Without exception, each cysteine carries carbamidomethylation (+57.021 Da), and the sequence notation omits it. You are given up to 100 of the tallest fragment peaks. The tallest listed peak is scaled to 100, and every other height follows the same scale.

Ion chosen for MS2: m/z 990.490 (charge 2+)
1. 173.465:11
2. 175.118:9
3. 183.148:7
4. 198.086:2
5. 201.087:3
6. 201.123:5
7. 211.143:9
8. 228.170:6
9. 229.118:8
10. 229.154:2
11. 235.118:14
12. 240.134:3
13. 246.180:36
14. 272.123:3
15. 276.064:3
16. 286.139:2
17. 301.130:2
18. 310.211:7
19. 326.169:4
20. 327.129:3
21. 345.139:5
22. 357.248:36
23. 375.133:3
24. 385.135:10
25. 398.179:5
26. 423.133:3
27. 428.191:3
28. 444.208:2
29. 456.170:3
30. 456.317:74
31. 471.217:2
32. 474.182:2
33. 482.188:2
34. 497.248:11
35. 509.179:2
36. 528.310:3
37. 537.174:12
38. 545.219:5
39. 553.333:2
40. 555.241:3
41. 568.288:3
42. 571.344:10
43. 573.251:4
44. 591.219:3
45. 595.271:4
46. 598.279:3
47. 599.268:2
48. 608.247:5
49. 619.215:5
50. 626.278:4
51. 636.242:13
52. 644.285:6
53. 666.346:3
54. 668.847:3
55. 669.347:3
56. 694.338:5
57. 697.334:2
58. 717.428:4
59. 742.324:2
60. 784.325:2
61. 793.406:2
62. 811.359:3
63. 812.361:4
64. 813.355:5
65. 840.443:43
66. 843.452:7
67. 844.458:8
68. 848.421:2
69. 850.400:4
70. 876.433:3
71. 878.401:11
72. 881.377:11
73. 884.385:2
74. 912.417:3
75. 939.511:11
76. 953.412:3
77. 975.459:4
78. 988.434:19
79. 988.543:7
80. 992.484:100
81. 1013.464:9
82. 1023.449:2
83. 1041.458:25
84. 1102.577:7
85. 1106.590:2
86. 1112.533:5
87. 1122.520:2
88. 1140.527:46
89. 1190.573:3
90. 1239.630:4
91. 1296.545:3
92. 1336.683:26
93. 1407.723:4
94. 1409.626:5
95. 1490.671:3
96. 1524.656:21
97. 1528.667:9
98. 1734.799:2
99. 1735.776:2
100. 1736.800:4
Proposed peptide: IDGSAEAPHYVPGDDPIVK
Probability: 90%
Calculated monoisotopic mass: 1978.9636 Da | Intensity explained: 58% | Residues whose order the peaks leave open: I1-D2, S4-A5, P12-D14, V18-K19
Peak identities:
246.180: y2
456.317: y4
571.344: y5
840.443: y8
939.511: y9
1102.577: y10
1239.630: y11
1336.683: y12
668.847: y12 2+
1407.723: y13
876.433: y17 2+
229.118: b2
286.139: b3
444.208: b5
573.251: b6
644.285: b7
878.401: b9
1041.458: b10
1140.527: b11
1409.626: b14
1524.656: b15
811.359: b16 2+
1734.799: b17
228.170: y2-H2O
229.154: y2-NH3
553.333: y5-H2O
669.347: y6-NH3
555.241: b6-H2O
626.278: b7-H2O
1023.449: b10-H2O
1122.520: b11-H2O
201.123: a2
850.400: a9
1013.464: a10
1112.533: a11
183.148: internal PI-CO
201.087: internal AE
211.143: internal PI
235.118: internal PH
272.123: internal AEA
301.130: internal HY
310.211: internal PIV
326.169: internal DPI
345.139: internal GSAE
385.135: internal PGDD
398.179: internal PHY
482.188: internal PGDDP
497.248: internal PHYV
595.271: internal PGDDPI

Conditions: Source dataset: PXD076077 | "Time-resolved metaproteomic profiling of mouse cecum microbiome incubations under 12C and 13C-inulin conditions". Digest: trypsin. Mass spectrometer: Orbitrap Fusion. Fragmentation method: HCD.